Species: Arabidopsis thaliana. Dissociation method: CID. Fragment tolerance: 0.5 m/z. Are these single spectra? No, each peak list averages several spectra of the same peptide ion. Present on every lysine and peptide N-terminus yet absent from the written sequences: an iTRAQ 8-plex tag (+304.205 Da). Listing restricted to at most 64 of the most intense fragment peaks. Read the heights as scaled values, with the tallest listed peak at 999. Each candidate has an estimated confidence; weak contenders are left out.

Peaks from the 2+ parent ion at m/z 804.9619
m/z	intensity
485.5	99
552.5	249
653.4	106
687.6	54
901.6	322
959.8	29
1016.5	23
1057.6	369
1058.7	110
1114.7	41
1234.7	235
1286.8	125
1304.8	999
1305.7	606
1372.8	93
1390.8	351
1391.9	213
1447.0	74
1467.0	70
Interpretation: AHASTEGVTK
Confidence in the match: low, 60%
Fragment ions: 485.5 -> a2 | 552.5 -> y2 | 653.4 -> b4-H2O | 901.6 -> b6 | 1057.6 -> b8 | 1058.7 -> b8 M+1